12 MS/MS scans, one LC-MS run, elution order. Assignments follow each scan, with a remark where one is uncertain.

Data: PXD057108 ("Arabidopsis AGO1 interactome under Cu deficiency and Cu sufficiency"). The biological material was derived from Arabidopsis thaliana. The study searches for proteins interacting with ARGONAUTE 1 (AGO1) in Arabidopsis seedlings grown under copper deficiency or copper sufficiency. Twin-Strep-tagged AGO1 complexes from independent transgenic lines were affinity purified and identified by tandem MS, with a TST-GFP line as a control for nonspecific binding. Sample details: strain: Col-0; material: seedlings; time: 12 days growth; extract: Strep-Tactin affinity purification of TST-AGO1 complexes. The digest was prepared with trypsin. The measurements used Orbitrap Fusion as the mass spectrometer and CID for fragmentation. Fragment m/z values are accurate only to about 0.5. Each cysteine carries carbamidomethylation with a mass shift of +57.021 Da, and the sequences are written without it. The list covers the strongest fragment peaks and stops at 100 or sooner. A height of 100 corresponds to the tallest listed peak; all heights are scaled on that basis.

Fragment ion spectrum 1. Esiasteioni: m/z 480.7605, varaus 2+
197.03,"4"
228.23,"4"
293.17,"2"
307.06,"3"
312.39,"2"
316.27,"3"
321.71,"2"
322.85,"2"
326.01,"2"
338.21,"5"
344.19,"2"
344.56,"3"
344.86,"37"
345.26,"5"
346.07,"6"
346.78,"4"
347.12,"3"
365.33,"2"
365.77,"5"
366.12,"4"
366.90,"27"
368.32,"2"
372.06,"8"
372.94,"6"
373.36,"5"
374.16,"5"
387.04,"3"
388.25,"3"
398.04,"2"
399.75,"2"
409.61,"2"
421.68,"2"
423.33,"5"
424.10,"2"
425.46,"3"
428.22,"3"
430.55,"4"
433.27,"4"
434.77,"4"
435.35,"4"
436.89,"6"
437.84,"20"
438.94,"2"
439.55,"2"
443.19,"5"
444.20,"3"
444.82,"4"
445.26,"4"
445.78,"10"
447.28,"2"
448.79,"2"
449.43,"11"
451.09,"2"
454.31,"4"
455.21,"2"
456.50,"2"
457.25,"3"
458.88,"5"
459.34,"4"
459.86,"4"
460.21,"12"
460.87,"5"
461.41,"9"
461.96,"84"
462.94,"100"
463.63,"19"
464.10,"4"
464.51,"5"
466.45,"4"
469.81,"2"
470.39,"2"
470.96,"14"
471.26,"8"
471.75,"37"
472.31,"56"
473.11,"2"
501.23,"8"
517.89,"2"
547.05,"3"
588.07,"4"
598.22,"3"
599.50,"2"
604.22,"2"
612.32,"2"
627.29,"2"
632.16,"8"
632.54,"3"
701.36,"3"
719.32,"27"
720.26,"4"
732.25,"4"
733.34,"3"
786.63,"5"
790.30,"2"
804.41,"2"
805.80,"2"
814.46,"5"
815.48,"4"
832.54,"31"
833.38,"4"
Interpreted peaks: no ion series assigned
Proposed peptides: no reliable match

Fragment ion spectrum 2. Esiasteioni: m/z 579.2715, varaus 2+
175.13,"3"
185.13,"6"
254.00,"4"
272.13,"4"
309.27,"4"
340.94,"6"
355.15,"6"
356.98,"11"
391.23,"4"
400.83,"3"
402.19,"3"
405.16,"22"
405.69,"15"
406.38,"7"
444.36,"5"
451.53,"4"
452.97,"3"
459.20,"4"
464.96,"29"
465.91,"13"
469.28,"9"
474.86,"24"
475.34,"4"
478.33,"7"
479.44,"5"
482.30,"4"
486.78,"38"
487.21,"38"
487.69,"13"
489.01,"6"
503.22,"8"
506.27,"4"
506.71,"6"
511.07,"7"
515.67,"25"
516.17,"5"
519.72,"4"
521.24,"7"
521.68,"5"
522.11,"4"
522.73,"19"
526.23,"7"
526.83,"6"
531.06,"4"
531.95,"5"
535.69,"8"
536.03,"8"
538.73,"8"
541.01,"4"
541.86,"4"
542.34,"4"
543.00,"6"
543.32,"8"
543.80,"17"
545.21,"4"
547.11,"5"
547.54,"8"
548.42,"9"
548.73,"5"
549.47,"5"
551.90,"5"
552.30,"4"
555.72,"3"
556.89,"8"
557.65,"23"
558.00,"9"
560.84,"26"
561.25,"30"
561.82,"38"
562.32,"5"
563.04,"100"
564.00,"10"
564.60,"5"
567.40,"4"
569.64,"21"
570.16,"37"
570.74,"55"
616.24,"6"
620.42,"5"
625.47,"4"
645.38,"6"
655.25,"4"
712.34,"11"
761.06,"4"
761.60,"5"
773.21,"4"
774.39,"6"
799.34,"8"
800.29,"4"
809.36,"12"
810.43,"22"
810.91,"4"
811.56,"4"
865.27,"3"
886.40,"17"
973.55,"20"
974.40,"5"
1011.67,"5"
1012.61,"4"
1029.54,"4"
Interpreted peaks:
mz,ion
712.34,y6
356.98,y6++
799.34,y7
886.40,y8
973.55,y9
487.21,y9++
535.69,y10++
185.13,b2
272.13,b3
405.16,y3-H2O
521.24,y4-NH3
570.74,parent-H2O++
800.29,y7 13C
974.40,y9 13C
Proposed peptides:
- SPSSSSSDYIK, probability 90%
Elemental formula: C48H76N12O21; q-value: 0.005; Order taken from the database: S6-K11

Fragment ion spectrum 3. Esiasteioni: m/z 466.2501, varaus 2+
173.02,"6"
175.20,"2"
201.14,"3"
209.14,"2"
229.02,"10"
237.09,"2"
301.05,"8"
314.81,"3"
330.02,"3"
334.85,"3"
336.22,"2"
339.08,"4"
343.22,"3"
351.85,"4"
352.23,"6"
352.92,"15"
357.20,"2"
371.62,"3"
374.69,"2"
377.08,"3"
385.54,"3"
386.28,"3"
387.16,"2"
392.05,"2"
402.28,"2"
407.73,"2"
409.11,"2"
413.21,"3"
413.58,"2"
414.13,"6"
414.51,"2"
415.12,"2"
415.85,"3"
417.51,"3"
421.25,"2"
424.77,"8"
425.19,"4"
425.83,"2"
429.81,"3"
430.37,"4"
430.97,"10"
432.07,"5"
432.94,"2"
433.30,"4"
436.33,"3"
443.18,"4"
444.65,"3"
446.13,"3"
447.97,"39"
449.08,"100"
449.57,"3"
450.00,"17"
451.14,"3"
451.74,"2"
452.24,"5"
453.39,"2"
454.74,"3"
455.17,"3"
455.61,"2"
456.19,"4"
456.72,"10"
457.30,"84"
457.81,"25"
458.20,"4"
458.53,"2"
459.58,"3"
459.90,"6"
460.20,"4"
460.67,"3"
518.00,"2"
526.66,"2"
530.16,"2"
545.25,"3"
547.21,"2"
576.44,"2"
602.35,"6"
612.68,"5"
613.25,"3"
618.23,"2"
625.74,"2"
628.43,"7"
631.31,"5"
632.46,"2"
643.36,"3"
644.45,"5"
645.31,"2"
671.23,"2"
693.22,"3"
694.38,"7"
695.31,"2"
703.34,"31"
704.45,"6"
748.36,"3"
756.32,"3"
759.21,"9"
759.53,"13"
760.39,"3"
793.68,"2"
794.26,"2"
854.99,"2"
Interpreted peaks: no ion series assigned
Proposed peptides: no reliable match

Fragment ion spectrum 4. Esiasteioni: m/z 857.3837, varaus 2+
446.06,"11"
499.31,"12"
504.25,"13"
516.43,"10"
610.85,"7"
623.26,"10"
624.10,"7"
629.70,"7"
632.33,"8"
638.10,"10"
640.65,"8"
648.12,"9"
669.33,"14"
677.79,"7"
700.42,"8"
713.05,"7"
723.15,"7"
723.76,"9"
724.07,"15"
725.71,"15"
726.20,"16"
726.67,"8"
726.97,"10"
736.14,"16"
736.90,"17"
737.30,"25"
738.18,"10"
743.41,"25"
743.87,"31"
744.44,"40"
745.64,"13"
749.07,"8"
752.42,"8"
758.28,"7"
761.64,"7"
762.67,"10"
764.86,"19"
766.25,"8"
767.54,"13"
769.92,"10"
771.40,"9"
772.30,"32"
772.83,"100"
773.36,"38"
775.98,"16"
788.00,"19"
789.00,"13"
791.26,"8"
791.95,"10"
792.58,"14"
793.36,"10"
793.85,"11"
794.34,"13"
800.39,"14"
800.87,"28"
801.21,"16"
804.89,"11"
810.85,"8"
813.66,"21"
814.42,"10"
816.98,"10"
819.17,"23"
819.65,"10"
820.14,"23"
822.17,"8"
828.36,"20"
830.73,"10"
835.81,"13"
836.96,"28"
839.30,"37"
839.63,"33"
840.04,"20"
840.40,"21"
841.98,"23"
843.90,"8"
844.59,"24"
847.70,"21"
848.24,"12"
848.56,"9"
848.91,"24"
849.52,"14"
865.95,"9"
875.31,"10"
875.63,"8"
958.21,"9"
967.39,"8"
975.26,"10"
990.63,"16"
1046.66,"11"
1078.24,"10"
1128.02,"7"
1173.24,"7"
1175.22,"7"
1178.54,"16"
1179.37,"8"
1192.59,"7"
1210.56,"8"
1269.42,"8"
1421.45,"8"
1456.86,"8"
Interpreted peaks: no ion series assigned
Proposed peptides: unidentified

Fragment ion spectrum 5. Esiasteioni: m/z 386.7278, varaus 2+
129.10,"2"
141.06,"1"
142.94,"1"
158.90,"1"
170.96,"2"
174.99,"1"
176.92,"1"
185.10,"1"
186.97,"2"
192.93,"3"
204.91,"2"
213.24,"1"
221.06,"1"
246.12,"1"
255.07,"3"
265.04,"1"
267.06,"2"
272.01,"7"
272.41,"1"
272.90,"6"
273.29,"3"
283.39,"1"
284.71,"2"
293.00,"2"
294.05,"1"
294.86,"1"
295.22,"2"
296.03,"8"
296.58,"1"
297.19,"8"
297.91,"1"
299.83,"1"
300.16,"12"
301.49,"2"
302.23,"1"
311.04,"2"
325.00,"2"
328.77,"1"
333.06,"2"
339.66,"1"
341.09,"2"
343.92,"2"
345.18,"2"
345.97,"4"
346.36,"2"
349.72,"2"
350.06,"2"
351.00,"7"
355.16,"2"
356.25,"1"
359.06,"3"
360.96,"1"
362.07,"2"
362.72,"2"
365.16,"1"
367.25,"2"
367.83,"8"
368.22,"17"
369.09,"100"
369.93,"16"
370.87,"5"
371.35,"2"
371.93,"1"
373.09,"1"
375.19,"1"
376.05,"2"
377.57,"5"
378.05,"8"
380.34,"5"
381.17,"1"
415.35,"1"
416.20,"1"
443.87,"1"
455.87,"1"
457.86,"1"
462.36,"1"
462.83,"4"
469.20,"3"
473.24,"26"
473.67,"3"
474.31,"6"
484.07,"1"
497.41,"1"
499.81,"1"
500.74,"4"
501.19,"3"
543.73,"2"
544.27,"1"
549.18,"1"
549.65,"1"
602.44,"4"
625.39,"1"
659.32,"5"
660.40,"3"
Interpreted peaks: no ion series assigned
Proposed peptides: unknown

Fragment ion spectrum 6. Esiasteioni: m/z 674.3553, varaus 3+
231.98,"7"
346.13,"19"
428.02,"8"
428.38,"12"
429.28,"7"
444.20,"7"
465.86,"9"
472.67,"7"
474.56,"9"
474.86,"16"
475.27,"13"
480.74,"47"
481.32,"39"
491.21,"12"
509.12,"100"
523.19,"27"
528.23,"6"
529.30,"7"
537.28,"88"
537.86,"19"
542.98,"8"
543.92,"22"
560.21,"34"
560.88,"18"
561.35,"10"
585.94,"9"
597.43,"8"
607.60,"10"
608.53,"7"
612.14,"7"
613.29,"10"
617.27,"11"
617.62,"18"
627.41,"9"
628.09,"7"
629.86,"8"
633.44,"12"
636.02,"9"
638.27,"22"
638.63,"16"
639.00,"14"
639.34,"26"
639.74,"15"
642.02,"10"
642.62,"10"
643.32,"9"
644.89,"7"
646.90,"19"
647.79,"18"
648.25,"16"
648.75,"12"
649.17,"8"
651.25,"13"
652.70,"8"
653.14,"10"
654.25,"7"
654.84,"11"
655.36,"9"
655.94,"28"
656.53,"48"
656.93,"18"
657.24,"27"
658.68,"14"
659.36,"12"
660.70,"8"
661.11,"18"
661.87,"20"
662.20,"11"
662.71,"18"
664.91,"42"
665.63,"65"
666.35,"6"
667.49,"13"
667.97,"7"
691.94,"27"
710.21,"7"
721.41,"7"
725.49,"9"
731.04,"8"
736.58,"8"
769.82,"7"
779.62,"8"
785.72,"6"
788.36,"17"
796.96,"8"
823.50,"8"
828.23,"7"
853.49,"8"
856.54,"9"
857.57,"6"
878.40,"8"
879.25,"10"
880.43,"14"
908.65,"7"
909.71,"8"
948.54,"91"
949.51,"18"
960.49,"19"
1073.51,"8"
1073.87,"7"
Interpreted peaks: no ion series assigned
Proposed peptides: no reliable match

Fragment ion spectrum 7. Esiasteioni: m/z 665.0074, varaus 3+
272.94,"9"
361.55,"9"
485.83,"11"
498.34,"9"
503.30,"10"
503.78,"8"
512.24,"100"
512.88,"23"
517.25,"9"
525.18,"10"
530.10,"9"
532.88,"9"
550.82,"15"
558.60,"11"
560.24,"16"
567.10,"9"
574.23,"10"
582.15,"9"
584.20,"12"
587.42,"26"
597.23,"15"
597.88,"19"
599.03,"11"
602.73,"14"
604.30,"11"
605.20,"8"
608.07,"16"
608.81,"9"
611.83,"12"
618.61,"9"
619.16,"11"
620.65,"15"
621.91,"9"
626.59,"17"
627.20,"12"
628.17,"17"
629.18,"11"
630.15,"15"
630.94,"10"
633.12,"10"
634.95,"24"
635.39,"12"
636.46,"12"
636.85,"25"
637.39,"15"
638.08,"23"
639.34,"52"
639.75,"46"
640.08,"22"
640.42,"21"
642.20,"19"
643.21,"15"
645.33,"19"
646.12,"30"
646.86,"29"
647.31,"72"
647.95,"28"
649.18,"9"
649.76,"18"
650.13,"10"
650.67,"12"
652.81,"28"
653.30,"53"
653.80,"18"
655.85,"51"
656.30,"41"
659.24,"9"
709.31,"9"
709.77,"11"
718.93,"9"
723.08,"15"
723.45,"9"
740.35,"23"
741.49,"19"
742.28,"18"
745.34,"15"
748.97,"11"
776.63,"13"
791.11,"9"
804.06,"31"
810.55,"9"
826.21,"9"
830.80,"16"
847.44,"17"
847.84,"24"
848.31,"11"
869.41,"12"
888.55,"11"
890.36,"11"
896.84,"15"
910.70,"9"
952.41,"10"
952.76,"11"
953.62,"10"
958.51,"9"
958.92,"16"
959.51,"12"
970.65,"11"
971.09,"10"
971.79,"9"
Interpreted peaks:
mz,ion
635.39,y5
869.41,y7
512.24,y9++
626.59,y11++
804.06,y15++
847.44,y16++
970.65,b10
485.83,b10++
Proposed peptides:
- EAVSGGLKVEPGFSPFSER, probability 50%

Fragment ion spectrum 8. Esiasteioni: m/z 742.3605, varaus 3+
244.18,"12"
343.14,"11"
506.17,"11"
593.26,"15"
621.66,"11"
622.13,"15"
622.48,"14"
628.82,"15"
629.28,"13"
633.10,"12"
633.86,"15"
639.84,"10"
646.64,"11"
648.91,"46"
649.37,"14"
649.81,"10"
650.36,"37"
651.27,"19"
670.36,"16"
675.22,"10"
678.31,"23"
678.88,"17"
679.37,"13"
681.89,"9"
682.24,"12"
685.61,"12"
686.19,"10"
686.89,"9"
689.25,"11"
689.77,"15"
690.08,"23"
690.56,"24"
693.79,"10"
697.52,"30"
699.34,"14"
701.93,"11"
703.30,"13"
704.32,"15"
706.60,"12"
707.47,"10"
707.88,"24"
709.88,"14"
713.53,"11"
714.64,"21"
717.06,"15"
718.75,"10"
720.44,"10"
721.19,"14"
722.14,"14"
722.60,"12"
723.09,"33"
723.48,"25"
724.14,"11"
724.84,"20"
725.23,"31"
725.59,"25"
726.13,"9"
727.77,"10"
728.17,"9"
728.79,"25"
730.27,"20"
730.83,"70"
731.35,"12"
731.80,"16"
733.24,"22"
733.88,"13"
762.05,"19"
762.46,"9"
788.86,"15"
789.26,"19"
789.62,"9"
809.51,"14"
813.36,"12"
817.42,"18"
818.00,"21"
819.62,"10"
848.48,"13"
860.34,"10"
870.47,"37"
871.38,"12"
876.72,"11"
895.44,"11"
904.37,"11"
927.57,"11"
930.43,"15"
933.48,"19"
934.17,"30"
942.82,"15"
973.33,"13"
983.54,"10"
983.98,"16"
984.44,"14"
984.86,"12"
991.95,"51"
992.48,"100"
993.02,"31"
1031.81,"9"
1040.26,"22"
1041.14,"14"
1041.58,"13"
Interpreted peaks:
mz,ion
622.48,y5
723.09,y6
870.47,y7
983.54,y8
648.91,y11++
713.53,y12++
762.05,y13++
703.30,b6
678.31,b12++
1040.26,b18++
871.38,y7 13C
Proposed peptides:
- AKDCPMPEPSELFTNVYVK, probability 90%
Elemental formula: C99H153N23O31S2; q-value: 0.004; Order taken from the database: A1-M6, P9-E11, N15-V18

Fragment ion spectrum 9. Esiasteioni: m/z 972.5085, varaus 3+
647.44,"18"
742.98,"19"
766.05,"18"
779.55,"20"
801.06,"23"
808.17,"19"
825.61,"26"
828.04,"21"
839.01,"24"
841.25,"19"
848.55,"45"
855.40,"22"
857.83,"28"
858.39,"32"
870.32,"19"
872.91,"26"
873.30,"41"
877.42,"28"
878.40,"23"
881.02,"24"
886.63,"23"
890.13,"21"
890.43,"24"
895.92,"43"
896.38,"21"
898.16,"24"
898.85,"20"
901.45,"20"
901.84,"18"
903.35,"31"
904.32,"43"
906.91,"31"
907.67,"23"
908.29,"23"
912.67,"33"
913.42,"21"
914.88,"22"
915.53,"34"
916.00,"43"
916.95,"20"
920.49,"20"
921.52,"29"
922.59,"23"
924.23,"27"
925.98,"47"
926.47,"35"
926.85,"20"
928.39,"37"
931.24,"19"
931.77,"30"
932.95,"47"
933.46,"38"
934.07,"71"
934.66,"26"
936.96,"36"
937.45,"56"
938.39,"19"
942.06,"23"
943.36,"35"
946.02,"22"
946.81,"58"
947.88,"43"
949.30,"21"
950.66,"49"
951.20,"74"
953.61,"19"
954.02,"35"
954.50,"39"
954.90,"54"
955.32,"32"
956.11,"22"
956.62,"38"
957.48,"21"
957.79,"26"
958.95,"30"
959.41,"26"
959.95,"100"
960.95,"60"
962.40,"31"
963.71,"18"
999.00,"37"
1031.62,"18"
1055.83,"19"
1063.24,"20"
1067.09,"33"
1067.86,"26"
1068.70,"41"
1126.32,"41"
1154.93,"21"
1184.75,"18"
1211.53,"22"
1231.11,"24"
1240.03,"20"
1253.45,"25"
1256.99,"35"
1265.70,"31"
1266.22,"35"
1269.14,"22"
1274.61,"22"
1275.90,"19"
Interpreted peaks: no ion series assigned
Proposed peptides: not identified

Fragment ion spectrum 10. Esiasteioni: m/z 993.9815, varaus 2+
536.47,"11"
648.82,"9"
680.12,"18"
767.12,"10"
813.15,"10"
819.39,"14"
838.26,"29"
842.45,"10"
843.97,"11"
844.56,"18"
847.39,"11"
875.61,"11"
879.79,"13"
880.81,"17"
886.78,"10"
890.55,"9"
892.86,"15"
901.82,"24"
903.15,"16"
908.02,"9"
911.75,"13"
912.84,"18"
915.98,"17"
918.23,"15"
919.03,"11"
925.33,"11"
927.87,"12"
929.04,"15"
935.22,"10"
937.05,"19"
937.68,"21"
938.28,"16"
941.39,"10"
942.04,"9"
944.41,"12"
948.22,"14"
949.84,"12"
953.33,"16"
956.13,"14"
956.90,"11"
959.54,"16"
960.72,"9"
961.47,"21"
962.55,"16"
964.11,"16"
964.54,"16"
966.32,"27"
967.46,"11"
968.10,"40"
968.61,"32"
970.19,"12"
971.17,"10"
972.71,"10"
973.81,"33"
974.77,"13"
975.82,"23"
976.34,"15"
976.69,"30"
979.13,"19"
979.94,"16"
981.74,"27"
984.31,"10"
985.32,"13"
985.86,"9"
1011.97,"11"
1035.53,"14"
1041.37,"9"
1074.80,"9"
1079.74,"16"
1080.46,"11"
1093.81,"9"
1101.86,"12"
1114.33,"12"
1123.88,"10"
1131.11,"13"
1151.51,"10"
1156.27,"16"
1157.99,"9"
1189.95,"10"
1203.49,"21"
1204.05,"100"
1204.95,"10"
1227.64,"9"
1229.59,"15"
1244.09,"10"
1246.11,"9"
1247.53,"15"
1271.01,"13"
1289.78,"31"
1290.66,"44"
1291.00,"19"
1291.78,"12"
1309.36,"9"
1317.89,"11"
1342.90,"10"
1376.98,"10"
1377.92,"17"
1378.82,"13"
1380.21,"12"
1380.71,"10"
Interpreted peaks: no ion series assigned
Proposed peptides: unassigned

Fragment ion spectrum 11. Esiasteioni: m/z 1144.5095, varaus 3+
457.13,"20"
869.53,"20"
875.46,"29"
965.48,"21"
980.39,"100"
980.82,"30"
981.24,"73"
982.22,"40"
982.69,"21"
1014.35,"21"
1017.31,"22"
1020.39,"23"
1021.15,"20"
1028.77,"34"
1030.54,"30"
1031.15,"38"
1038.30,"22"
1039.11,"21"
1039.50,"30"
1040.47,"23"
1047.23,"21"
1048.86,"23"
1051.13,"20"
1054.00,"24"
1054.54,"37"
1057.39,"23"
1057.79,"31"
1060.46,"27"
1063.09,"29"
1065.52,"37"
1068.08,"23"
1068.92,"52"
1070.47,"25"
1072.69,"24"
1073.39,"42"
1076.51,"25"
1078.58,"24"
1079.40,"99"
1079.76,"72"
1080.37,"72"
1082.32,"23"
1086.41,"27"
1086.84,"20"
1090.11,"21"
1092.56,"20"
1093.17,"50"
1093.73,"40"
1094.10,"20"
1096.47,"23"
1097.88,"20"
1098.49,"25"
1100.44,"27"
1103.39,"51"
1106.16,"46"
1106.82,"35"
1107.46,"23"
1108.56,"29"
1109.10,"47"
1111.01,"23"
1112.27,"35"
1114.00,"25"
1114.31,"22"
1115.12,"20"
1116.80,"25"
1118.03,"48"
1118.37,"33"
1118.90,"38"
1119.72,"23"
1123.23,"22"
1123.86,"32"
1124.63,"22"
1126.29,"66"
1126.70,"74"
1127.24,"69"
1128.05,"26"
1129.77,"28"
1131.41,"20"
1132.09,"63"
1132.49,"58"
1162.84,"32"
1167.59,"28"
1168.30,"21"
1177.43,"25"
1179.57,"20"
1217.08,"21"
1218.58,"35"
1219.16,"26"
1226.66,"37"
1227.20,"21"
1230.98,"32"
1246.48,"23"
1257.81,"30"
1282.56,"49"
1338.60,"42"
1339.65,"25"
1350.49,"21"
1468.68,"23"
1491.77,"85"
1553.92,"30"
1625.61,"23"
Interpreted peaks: no ion series assigned
Proposed peptides: none found

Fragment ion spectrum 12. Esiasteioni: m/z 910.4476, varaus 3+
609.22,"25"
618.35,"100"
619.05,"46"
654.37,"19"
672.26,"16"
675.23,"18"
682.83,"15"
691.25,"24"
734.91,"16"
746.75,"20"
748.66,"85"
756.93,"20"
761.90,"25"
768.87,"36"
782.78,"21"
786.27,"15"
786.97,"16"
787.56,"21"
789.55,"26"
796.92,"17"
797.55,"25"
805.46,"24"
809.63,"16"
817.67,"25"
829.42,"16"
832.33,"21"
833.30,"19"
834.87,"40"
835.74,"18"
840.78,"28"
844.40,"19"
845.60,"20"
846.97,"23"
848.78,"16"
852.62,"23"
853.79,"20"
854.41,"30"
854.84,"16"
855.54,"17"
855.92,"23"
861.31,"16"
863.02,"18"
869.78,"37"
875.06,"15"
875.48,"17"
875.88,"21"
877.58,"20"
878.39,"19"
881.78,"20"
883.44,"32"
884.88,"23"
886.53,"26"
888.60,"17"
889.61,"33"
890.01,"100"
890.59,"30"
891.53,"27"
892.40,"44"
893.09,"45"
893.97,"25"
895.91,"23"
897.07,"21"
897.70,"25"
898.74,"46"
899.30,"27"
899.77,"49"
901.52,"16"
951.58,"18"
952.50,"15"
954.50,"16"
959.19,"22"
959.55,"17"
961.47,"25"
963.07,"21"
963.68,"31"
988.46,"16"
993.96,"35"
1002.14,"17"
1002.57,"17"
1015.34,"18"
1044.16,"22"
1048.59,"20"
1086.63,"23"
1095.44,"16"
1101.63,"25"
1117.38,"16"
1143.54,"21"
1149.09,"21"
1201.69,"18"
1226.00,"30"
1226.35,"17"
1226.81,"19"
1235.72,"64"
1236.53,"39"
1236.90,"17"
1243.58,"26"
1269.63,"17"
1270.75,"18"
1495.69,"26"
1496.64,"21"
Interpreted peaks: no ion series assigned
Proposed peptides: none found